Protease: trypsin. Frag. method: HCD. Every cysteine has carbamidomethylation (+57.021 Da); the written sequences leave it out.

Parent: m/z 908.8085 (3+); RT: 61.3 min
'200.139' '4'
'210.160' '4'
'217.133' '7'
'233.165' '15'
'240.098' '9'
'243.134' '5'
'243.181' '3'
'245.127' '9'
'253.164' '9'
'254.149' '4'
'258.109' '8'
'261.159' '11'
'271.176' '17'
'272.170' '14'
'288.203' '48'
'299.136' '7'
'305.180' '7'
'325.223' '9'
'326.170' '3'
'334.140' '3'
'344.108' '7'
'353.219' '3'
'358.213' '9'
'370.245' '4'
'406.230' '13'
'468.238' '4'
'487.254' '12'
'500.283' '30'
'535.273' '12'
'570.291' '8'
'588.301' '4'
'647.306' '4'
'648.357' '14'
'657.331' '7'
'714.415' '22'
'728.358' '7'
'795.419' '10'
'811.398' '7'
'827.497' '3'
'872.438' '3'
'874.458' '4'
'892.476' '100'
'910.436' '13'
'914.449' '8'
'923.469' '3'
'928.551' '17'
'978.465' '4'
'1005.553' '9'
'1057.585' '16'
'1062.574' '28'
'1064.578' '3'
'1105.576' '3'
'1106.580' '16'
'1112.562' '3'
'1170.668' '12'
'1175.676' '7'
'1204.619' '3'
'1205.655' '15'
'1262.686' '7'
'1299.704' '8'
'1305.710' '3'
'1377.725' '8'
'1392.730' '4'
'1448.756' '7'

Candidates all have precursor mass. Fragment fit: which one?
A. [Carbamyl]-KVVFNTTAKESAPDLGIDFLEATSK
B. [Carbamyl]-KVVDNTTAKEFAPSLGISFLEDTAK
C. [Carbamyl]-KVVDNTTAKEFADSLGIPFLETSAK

C.

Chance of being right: 99%
Annotated peaks: 305.180: y3, 406.230: y4, 535.273: y5, 648.357: y6, 795.419: y7, 892.476: y8, 1005.553: y9, 1062.574: y10, 1175.676: y11, 1262.686: y12, 1377.725: y13, 1448.756: y14, 271.176: b2, 370.245: b3, 872.438: b8, 200.139: y2-18, 874.458: y8-18, 253.164: b2-18, 254.149: b2-17, 353.219: b3-17, 468.238: b4-17, 1112.562: b10-17, 243.181: a2, 217.133: int. PF-28, 233.165: int. FL-28, 243.134: int. LE, 245.127: int. PF, 261.159: int. FL, 334.140: int. FAD, 358.213: int. IPF, 487.254: int. PFLE, 588.301: int. PFLET